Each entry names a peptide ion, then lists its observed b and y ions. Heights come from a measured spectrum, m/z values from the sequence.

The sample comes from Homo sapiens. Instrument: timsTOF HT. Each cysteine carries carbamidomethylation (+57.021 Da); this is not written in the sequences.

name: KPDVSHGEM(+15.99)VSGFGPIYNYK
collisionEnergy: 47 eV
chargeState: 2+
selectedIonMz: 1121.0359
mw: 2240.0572
x: [310.176, 341.182, 424.219, 587.282, 664.341, 721.363, 854.441]
I: [71, 74, 62, 74, 96, 100, 63]
label: ["y2", "b3", "y3", "y4", "b6", "b7", "y7"]

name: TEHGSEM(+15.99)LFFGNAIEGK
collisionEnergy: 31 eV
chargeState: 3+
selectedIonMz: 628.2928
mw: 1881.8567
x: [333.177, 368.156, 394.648, 418.219, 425.178, 446.261, 451.190, 512.210, 517.298, 524.724, 631.341, 641.253, 688.362, 788.288, 826.891, 835.431, 901.372, 982.499, 1048.440]
I: [18, 40, 64, 79, 31, 27, 51, 70, 38, 53, 63, 43, 96, 100, 51, 88, 76, 49, 42]
label: ["y3", "b3", "b7^2+", "y8^2+", "b4", "y4", "b8^2+", "b5", "y5", "b9^2+", "y6", "b6", "y7", "b7", "y15^2+", "y8", "b8", "y9", "b9"]

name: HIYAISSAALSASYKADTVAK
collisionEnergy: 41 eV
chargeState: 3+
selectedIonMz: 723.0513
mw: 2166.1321
x: [485.251, 514.282, 533.293, 570.798, 598.335, 604.330, 627.340, 732.425, 817.930, 843.436, 877.470, 895.488, 914.473, 1053.557, 1140.589, 1185.626]
I: [62, 66, 46, 90, 48, 63, 55, 63, 56, 36, 100, 54, 42, 31, 26, 47]
label: ["b4", "b10^2+", "y5", "y11^2+", "b5", "y6", "y12^2+", "y7", "b16^2+", "b8", "y18^2+", "y8", "b9", "y10", "y11", "b12"]

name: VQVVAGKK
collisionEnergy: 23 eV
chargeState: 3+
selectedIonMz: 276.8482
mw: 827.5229
x: [228.134, 275.208, 327.203, 332.229, 403.266, 502.335, 601.403]
I: [74, 100, 38, 83, 57, 59, 61]
label: ["b2", "y2", "b3", "y3", "y4", "y5", "y6"]

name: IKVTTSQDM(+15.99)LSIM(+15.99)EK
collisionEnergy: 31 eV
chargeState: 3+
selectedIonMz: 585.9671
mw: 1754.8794
x: [276.155, 341.255, 423.191, 437.237, 442.217, 442.302, 510.755, 536.275, 543.350, 623.307, 630.382, 708.323, 736.391, 821.905, 873.468, 883.426, 998.453, 1020.503]
I: [72, 90, 51, 74, 93, 51, 79, 36, 21, 51, 31, 40, 27, 100, 32, 34, 31, 28]
label: ["y2", "b3", "y3", "b8^2+", "y7^2+", "b4", "b9^2+", "y4", "b5", "y5", "b6", "y12^2+", "y6", "y14^2+", "b8", "y7", "y8", "b9"]

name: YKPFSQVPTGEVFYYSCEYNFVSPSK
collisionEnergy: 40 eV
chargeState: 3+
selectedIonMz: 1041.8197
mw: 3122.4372
x: [292.166, 331.198, 418.230, 517.298, 536.287, 615.777, 617.809, 623.319, 659.293, 664.366, 667.343, 740.824, 740.877, 778.409, 822.356, 822.409, 850.446, 895.890, 903.940, 941.473, 947.457, 1070.515, 1137.507, 1173.525, 1230.546, 1230.546, 1234.610, 1304.080, 1317.578, 1353.615, 1416.647, 1480.641]
I: [47, 73, 100, 37, 37, 94, 29, 35, 65, 55, 51, 48, 64, 39, 22, 48, 24, 47, 34, 30, 28, 20, 34, 21, 33, 39, 34, 33, 44, 31, 54, 25]
label: ["b2", "y3", "y4", "y5", "b4", "y10^2+", "b11^2+", "b5", "y11^2+", "y6", "b12^2+", "y12^2+", "b13^2+", "y7", "y13^2+", "b14^2+", "b7", "y14^2+", "b15^2+", "y8", "b16^2+", "y9", "y19^2+", "b19^2+", "y10", "b20^2+", "b11", "b21^2+", "y11", "b22^2+", "y24^2+", "y12"]

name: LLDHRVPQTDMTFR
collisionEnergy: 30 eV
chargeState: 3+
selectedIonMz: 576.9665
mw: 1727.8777
x: [318.185, 342.202, 367.719, 423.235, 479.261, 480.275, 498.234, 554.276, 588.312, 625.819, 635.362, 669.302, 694.349, 734.431, 751.862, 770.350, 777.890, 808.404, 898.409, 959.542, 995.461]
I: [40, 18, 38, 24, 34, 19, 81, 48, 18, 35, 21, 46, 53, 38, 100, 51, 59, 27, 33, 43, 24]
label: ["b5^2+", "b3", "b6^2+", "y3", "b4", "b8^2+", "y8^2+", "y4", "b10^2+", "y10^2+", "b5", "y5", "y11^2+", "b6", "y12^2+", "y6", "b13^2+", "y13^2+", "y7", "b8", "y8"]

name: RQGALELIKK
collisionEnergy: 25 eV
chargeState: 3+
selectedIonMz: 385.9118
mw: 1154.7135
x: [251.192, 275.208, 285.167, 328.180, 342.188, 372.255, 388.292, 413.226, 501.376, 526.310, 630.419, 655.352, 743.503, 768.436, 814.540, 881.520]
I: [28, 56, 43, 71, 89, 33, 26, 43, 88, 100, 80, 74, 28, 29, 24, 13]
label: ["y4^2+", "y2", "b2", "b6^2+", "b3", "y6^2+", "y3", "b4", "y4", "b5", "y5", "b6", "y6", "b7", "y7", "b8"]

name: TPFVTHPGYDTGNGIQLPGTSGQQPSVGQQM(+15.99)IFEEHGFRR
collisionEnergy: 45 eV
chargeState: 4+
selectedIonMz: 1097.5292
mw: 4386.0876
x: [346.176, 445.245, 672.369, 683.351, 722.828, 779.370, 843.400, 899.942, 948.468, 967.471, 1095.529, 1099.529, 1167.556, 1216.563, 1246.590, 1295.117, 1351.659, 1415.688]
I: [35, 17, 57, 33, 67, 35, 32, 78, 46, 100, 21, 43, 30, 37, 28, 61, 62, 57]
label: ["b3", "b4", "y5", "b6", "b14^2+", "b15^2+", "b16^2+", "b17^2+", "b18^2+", "y16^2+", "y18^2+", "b22^2+", "y20^2+", "b11", "y22^2+", "y23^2+", "y24^2+", "y25^2+"]

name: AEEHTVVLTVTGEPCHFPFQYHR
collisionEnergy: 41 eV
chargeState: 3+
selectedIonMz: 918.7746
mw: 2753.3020
x: [467.188, 475.241, 568.236, 667.305, 683.846, 694.819, 787.852, 847.421, 887.910, 1044.510, 1076.512, 1094.044, 1144.568, 1180.621, 1213.097]
I: [47, 51, 36, 38, 55, 69, 59, 100, 30, 97, 47, 53, 37, 48, 38]
label: ["b4", "y3", "b5", "b6", "b13^2+", "y10^2+", "y12^2+", "y6", "y14^2+", "y17^2+", "b19^2+", "y18^2+", "y19^2+", "b11", "y20^2+"]

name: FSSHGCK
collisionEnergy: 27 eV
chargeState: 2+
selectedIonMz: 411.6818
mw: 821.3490
x: [307.143, 364.165, 459.199, 501.224, 516.220, 588.256, 675.288]
I: [24, 54, 15, 31, 19, 33, 100]
label: ["y2", "y3", "b4", "y4", "b5", "y5", "y6"]

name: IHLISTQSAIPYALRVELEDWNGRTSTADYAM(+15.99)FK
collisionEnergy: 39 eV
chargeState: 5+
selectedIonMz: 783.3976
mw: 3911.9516
x: [364.234, 397.232, 441.217, 476.267, 477.318, 564.350, 665.398, 793.457, 880.489, 951.526, 1064.610, 1150.509]
I: [50, 49, 57, 100, 32, 79, 50, 57, 61, 55, 35, 49]
label: ["b3", "b7^2+", "y3", "b9^2+", "b4", "b5", "b6", "b7", "b8", "b9", "b10", "y10"]

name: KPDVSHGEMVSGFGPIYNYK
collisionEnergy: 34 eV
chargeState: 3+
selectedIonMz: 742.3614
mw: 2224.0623
x: [226.155, 310.176, 332.674, 341.182, 350.687, 361.185, 399.213, 424.219, 425.706, 427.724, 440.250, 491.227, 501.258, 527.282, 529.769, 540.761, 573.285, 584.277, 587.282, 612.788, 622.819, 664.341, 686.322, 688.339, 700.366, 714.832, 721.363, 763.359, 797.419, 819.901, 849.901, 850.405, 854.441, 893.417, 901.433, 942.951, 958.454, 981.446, 1000.465, 1001.509, 1039.986, 1048.991, 1058.531, 1080.514, 1145.563, 1167.546, 1224.568, 1244.631, 1375.672, 1428.658]
I: [17, 21, 21, 9, 21, 16, 25, 21, 42, 34, 17, 100, 23, 17, 18, 27, 21, 57, 13, 70, 11, 15, 27, 30, 15, 23, 13, 9, 60, 11, 22, 24, 50, 16, 19, 29, 33, 7, 14, 22, 16, 16, 20, 22, 60, 11, 14, 9, 15, 9]
label: ["b2", "y2", "b6^2+", "b3", "y5^2+", "b7^2+", "y6^2+", "y3", "b8^2+", "y7^2+", "b4", "b9^2+", "y8^2+", "b5", "y9^2+", "b10^2+", "y10^2+", "b11^2+", "y4", "b12^2+", "y11^2+", "b6", "b13^2+", "y12^2+", "y5", "b14^2+", "b7", "b15^2+", "y6", "b16^2+", "y15^2+", "b8", "y7", "y16^2+", "b17^2+", "y17^2+", "b18^2+", "b9", "y18^2+", "y8", "b19^2+", "y19^2+", "y9", "b10", "y10", "b11", "b12", "y11", "y12", "b14"]